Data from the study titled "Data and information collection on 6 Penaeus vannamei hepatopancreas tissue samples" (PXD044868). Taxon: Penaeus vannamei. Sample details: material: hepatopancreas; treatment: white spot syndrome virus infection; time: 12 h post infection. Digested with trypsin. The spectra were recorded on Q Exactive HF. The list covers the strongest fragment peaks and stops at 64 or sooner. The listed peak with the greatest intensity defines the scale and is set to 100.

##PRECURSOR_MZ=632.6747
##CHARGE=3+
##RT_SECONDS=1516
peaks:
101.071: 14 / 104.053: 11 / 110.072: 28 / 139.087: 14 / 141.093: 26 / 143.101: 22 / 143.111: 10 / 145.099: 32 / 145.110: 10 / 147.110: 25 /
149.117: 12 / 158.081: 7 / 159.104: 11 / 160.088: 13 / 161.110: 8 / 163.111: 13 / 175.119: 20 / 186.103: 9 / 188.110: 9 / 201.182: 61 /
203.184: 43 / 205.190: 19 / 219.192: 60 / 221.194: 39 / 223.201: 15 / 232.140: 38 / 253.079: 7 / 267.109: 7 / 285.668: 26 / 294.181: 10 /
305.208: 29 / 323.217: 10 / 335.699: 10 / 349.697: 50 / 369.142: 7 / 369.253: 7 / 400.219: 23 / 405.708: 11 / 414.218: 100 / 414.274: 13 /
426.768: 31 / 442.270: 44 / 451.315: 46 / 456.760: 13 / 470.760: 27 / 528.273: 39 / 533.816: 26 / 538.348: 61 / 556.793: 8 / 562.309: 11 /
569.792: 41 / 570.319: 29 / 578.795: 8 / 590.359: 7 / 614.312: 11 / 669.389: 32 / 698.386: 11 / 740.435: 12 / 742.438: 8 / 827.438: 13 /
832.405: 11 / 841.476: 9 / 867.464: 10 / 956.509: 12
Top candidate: (+304.21)-HQQEIDTAMSK(+304.21)
Confidence: confident, 99%
Competing matches: none close
Mods: an iTRAQ 8-plex tag on the N-terminus and an iTRAQ 8-plex tag on K11; Formula: C66[13C]14H134N22[15N]2O26S; Theoretical neutral mass: 1895.0032 Da; Precursor error: -0.5 ppm; Observed mass: 1895.002 Da; Stretches of unproven order: none
Matched peaks: 414.218 b4(2+) | 538.348 y2 | 349.697 b3(2+) | 451.315 y1 | 442.270 b1 | 569.792 b7-H2O(2+) | 528.273 b6(2+) | 669.389 y3 | 110.072 H immonium | 470.760 b5(2+) | 285.668 b2(2+) | 101.071 Q immonium | 414.274 a1 | 956.509 y6 | 405.708 b4-NH3(2+) | 104.053 M immonium | 698.386 b3 | 614.312 b8(2+) | 841.476 y5 | 578.795 b7(2+)